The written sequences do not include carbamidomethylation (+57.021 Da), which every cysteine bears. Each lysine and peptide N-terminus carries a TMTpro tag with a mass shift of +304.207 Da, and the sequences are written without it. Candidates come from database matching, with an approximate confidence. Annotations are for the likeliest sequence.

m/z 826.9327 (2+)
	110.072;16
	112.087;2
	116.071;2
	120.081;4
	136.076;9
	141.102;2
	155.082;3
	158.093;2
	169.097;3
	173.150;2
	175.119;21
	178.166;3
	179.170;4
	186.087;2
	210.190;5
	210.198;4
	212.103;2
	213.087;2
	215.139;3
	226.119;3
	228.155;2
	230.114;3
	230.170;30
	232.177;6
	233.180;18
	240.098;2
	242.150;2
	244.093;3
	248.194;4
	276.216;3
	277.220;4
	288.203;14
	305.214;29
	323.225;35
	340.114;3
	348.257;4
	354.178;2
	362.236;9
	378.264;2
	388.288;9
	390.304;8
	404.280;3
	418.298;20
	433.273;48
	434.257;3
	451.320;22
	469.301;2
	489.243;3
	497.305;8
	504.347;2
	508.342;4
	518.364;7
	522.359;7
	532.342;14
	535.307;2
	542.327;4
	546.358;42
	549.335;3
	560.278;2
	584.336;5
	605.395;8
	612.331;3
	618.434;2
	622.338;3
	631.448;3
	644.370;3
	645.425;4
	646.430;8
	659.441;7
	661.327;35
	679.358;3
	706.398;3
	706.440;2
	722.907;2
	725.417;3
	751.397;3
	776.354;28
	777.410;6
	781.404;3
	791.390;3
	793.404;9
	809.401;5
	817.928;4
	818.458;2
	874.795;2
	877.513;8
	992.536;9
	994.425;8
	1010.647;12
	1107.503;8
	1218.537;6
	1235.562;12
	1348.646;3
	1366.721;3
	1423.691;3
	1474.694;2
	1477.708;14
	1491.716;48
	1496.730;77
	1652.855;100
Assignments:
- Imm-R-NH3, 112.09
- y1-NH3, 158.09
- y1, 175.12
- internal TAG-H2O, 212.10
- internal TAG, 230.11
- intact tag, 305.21
- a1, 390.30
- b1, 418.30
- y4, 489.24
- a2, 518.36
- b2, 546.36
- y5, 560.28
- a3, 631.45
- b3, 659.44
- y6, 661.33
- y7, 776.35
- p-H2O^2, 817.93
- b4, 877.51
- b5, 992.54
- y8, 994.43
- y9, 1107.50
- y10-NH3, 1218.54
- y10, 1235.56
- p, 1652.86
Proposed sequence: LQLW[Dioxidation]DTAGQER
ID confidence: 20%
Close rivals: LQIW[Dioxidation]DTAGQER 20%; IQLW[Dioxidation]DTAGQER 20%; IQIW[Dioxidation]DTAGQER 20%
Leucine and isoleucine cannot be told apart here.

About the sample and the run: The sample comes from Python bivittatus. Recorded for this sample: material: heart ventricle tissue; mixed: pooled feeding timepoints (TMT multiplex). Protein digestion was performed with trypsin. These spectra were measured on Q Exactive HF-X. Peaks come from MaxQuant's processed lists, in which most multiply charged fragments are given as 1+.